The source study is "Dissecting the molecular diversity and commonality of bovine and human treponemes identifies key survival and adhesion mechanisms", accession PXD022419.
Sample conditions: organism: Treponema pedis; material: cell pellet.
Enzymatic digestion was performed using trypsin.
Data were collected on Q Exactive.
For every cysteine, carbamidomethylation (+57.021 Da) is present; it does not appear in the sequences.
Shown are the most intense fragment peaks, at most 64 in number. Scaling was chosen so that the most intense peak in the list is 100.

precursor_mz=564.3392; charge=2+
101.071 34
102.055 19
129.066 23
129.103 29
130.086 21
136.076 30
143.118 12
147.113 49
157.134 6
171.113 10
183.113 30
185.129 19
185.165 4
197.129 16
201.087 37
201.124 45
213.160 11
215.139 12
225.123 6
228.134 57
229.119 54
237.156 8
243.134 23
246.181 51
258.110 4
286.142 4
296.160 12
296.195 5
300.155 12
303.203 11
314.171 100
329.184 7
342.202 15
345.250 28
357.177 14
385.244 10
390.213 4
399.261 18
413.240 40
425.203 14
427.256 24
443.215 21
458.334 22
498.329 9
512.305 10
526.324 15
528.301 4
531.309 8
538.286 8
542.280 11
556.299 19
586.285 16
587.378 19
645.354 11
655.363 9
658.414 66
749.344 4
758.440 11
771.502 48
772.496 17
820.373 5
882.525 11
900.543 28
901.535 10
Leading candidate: GAVELAELVVK
Match confidence: confident
Mods: none
Chemical formula: C51H90N12O16
Calculated mass: 1126.6598 Da
Precursor mass error: +3.6 ppm
Explained intensity: 57%
Cleavages seen: 9 of 10
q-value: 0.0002
Measured neutral mass: 1126.664 Da
Explained peaks:
147.113,y(1)
246.181,y(2)
345.250,y(3)
458.334,y(4)
587.378,y(5)
658.414,y(6)
771.502,y(7)
900.543,y(8)
129.066,b(2)
228.134,b(3)
357.177,b(4)
129.103,y(1)-H2O
130.086,y(1)-NH3
882.525,y(8)-H2O
101.071,a(2)
329.184,a(4)
296.160,int. ELA-H2O
300.155,int. AVE
314.171,int. ELA
342.202,int. VEL
413.240,int. AVEL
427.256,int. LAEL
443.215,int. ELAE
102.055,immonium E
Likely interfering peptide: KGEGDVYALINLDGVK [z=3] - y(3) 303.203, b(6) 586.285, y(6) 645.354, b(7) 749.344, y(7) 758.440